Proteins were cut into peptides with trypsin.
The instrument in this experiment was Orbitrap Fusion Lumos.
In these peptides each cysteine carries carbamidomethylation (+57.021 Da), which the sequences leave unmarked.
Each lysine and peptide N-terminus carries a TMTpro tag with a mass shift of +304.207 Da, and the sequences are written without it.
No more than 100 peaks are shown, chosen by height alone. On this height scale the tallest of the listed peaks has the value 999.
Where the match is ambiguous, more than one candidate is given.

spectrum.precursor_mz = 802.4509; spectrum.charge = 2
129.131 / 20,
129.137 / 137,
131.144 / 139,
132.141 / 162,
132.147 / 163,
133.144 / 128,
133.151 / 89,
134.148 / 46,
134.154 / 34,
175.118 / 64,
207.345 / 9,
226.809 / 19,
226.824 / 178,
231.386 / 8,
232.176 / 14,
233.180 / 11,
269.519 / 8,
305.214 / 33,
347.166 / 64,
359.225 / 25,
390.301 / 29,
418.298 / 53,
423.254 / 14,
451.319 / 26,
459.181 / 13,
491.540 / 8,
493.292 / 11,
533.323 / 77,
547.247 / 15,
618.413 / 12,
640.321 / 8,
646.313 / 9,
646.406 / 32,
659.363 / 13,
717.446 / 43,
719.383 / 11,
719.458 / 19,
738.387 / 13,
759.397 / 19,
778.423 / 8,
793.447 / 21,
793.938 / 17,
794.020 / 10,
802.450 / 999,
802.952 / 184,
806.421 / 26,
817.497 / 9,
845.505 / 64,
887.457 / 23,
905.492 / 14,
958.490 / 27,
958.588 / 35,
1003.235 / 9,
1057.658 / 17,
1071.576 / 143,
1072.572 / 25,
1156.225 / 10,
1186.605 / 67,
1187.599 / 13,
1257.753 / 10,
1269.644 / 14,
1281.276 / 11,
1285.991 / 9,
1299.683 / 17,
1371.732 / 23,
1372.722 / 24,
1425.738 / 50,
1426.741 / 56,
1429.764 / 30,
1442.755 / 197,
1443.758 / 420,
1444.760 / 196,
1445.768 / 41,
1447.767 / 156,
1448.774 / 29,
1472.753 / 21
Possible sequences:
1) LDLAQLVAEGDR | 99%
Matched intensity: 63%; Bonds covered: 9 of 11; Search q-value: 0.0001; Residues the ladder does not order: A8-E9, G10-D11
Peak labels: {"129.131": "reporter ion", "129.137": "reporter ion", "131.144": "reporter ion", "132.141": "reporter ion", "132.147": "reporter ion", "133.144": "reporter ion", "133.151": "reporter ion", "134.148": "reporter ion", "134.154": "reporter ion", "175.118": "y1", "305.214": "tag ion", "347.166": "y3", "390.301": "a1", "418.298": "b1", "459.181": "y4-NH3", "533.323": "b2", "547.247": "y5", "618.413": "a3", "646.313": "y6", "646.406": "b3", "717.446": "b4", "759.397": "y7", "793.447": "precursor-H2O^2", "793.938": "precursor-NH3^2", "802.450": "precursor^2", "802.952": "precursor^2 isotope", "845.505": "b5", "887.457": "y8", "958.490": "y9", "958.588": "b6", "1057.658": "b7", "1071.576": "y10", "1072.572": "y10 isotope", "1186.605": "y11", "1187.599": "y11 isotope"}